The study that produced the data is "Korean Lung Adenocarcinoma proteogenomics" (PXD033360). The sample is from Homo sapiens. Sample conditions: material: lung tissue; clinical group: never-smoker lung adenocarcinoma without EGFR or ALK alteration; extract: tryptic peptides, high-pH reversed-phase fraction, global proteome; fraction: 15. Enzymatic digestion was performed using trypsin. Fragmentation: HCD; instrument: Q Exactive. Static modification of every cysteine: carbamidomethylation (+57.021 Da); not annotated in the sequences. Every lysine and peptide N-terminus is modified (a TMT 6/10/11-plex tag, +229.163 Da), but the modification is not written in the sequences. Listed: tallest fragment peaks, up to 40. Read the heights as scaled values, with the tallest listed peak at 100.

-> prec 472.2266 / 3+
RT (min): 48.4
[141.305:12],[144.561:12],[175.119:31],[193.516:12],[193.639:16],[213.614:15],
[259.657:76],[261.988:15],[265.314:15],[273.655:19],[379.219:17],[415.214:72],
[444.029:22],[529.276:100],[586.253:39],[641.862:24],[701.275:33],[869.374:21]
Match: RCPADCHNR
ID confidence: 99%
Modifications: only the fixed ones
Formula: C52[13C]4H92N21[15N]O17S2
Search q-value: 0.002
Identified fragments: {"y1": 175.12, "b1(2+)": 193.64, "y3(2+)": 213.61, "b2(2+)": 273.66, "b5(2+)": 415.21, "b2-17": 529.28, "y4": 586.25, "y5": 701.28, "y7": 869.37}